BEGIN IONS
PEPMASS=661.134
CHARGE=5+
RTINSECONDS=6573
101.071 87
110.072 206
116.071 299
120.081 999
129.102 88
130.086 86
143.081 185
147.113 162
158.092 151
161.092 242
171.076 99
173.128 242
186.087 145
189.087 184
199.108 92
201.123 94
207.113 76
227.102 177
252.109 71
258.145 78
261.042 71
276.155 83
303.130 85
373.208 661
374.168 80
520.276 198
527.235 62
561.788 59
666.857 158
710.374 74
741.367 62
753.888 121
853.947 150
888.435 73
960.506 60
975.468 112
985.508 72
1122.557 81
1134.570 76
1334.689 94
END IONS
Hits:
1. STNASFTLGHGFQFVSLSSPLHNHTLFPEK picked at isotope +1 (confidence 0.90)
Modifications: none | Theoretical neutral mass: 3299.6364 Da | From protein: Zinc finger protein 281 (ZNF281, Q9Y2X9)
Peak identities: 101.071 (imm(Q)); 110.072 (imm(H)); 120.081 (imm(F)); 129.102 (y1-H2O+); 130.086 (y1-NH3+); 147.113 (y1+); 158.092 (internal NA-CO); 161.092 (a2+); 171.076 (b2-H2O+); 173.128 (internal SL-CO); 186.087 (internal NA); 189.087 (b2+); 199.108 (internal PE-CO); 201.123 (internal SL); 227.102 (internal PE); 252.109 (internal HN); 258.145 (y2-H2O+); 276.155 (y2+); 303.130 (b3+); 373.208 (y3+); 374.168 (b4+); 520.276 (y4+); 561.788 (y9++); 666.857 (y11++); 710.374 (y12++); 753.888 (y13++); 853.947 (y15++); 985.508 (y8+); 1134.570 (y20-NH3++)

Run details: Taxon: Homo sapiens. The fragments were produced by HCD.